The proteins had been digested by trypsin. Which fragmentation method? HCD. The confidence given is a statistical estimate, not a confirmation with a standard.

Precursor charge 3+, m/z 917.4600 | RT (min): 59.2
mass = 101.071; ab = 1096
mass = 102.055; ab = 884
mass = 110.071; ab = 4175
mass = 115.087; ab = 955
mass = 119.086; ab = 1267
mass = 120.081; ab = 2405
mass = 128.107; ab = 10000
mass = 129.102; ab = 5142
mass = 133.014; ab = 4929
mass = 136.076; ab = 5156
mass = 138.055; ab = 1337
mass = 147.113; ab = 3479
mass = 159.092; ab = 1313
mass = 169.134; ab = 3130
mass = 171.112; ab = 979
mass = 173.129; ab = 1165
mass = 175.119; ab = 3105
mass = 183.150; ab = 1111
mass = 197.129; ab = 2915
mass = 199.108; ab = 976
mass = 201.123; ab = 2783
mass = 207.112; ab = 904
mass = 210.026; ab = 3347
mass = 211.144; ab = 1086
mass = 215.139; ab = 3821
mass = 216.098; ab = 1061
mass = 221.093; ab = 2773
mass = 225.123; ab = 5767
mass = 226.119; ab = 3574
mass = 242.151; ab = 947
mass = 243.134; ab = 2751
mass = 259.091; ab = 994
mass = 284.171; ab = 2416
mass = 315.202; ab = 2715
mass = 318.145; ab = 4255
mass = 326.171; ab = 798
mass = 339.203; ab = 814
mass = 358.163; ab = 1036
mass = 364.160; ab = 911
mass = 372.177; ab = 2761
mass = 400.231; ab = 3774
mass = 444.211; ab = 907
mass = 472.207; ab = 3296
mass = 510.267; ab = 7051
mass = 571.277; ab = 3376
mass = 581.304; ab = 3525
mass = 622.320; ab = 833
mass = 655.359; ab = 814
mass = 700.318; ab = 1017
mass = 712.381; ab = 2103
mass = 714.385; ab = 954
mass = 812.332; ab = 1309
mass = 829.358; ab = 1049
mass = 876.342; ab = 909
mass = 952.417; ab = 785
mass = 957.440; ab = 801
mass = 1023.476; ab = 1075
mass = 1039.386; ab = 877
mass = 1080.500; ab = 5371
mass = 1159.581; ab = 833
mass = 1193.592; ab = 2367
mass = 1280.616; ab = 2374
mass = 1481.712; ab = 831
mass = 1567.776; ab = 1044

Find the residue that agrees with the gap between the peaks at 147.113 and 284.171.
Observed 137.058, residue mass 137.059, matched to histidine (H).

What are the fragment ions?
101.071: imm(Q)
102.055: imm(E)
110.071: imm(H)
129.102: a1
147.113: y1
207.112: y3 2+
226.119: b2-H2O
284.171: y2
364.160: internal PEH
372.177: internal EEL
472.207: b4
510.267: y4
571.277: b5
581.304: y5
700.318: b6
812.332: b7-NH3
829.358: b7
1023.476: y9
1080.500: y10
1193.592: y11
1280.616: y12
1567.776: y15

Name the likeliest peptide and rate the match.
(+43.01)-LSNNVEELLQSSLSLGGQEQAPEHK [99%]

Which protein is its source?
Acrosin-binding protein (ACRBP, Q8NEB7), residues 172 to 196.